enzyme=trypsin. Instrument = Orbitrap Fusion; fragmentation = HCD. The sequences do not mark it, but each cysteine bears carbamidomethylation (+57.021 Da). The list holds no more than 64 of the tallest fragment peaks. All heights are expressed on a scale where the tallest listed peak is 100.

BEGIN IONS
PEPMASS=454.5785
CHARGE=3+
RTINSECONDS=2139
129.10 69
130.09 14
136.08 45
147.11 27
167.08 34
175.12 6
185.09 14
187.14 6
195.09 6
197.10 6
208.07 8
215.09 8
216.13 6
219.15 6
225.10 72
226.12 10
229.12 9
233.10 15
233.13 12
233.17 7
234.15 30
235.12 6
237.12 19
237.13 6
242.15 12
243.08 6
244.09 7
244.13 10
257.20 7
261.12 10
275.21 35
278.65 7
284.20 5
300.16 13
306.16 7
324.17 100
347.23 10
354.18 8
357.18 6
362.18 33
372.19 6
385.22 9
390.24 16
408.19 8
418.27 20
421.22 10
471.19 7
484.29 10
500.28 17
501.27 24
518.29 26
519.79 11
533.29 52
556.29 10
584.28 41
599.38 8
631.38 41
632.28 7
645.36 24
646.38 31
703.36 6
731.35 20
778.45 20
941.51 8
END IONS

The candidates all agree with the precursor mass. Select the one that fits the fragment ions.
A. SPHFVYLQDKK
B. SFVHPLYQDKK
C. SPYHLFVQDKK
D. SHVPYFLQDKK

D fits best. Count of matched b and y ions: 7 for A, 4 for B, 5 for C and 13 for D.

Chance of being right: 0.99
Ion assignments:
mz,ion
129.10,y1-H2O
130.09,y1-NH3
136.08,immonium Y
147.11,y1
197.10,a2
216.13,internal-DK-CO
225.10,b2
233.13,internal-PY-CO
237.13,internal-HV
242.15,internal-LQ
244.09,internal-QD
244.13,internal-DK
257.20,y2-H2O
261.12,internal-PY
275.21,y2
306.16,b3-H2O
324.17,b3
357.18,b6-H2O++
372.19,internal-QDK
390.24,y3
408.19,internal-PYF
421.22,b4
500.28,y4-H2O
501.27,y4-NH3
518.29,y4
519.79,y8++
556.29,a5
584.28,b5
631.38,y5
703.36,a6
731.35,b6
778.45,y6
941.51,y7